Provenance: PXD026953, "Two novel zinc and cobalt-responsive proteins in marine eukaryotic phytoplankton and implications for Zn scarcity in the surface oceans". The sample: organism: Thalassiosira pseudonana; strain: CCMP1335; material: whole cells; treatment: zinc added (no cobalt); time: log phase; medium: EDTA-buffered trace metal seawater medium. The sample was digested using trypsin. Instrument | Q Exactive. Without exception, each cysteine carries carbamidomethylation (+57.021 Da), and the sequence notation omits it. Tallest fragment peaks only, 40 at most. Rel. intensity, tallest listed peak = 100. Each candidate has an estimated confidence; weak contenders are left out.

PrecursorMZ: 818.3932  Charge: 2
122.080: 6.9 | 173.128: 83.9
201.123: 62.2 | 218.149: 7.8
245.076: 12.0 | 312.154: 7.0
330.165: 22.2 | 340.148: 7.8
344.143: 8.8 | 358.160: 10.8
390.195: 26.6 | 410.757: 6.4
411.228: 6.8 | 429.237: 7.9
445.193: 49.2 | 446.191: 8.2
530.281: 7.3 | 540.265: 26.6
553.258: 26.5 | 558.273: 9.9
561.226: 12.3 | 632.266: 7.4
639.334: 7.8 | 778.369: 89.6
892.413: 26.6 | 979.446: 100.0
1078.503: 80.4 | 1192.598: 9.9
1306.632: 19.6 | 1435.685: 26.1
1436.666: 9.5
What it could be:
- TVEDIVSNPQYGDAK (very high)
PTMs: none
Chemical formula: C70H110N18O27
Calculated monoisotopic mass: 1634.7788 Da
Share of listed intensity explained: 93%
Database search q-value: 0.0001
Protein match: Uncharacterized protein (THAPSDRAFT_22483, B8C0M3)
Protein positions: 502-516
Precursor neutral mass: 1634.772 Da
Residues the ladder does not order: T1-V2, P9-Q10, G12-D13, A14-K15
Peaks accounted for:
y2	218.149
y4	390.195
y5	553.258
y7	778.369
y8	892.413
y9	979.446
y10	1078.503
y12	1306.632
y13	1435.685
b2	201.123
b3	330.165
b4	445.193
b5	558.273
b3-H2O	312.154
b5-H2O	540.265
b6-H2O	639.334
a2	173.128
a5	530.281
internal ED	245.076
internal EDI-H2O	340.148
internal VED	344.143
internal EDI	358.160
internal PQYGD	561.226
internal PQYGDA	632.266